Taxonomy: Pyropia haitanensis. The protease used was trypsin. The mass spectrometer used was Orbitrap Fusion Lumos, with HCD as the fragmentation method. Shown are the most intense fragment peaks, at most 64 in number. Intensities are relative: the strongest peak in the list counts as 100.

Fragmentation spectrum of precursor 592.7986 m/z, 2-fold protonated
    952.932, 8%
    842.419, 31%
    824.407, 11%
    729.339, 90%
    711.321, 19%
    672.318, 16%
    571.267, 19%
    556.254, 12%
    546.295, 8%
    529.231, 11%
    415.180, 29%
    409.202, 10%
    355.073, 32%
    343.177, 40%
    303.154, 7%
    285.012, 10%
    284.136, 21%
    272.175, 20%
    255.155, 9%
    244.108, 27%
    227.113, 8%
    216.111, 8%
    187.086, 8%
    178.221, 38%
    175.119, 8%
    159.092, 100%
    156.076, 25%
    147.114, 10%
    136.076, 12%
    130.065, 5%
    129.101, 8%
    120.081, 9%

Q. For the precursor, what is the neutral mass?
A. First m/z − 1.00728, then × 2: 1183.583 Da.

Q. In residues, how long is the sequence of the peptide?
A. It has 12 residues.

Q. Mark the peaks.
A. 156.076 y1, 227.113 y2, 284.136 y3, 415.180 y4, 571.267 y6, 672.318 y7, 729.339 y8, 842.419 y9, 343.177 b3, 711.321 y8-H2O, 824.407 y9-H2O, 129.101 a2, 244.108 internal GW, 159.092 W immonium

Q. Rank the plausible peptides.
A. VGWIGTGVMGAH - near certain, 99%

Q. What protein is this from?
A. Uncharacterized protein (I4F81_001563, A0ACC3BLV2, Pyropia yezoensis), residues 45 to 56.

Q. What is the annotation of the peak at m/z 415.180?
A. The ion y4 gives the peak at m/z 415.180; it corresponds to the last 4 residues (MGAH), charge 1+.

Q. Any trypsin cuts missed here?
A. It has none.

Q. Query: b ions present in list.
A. b3.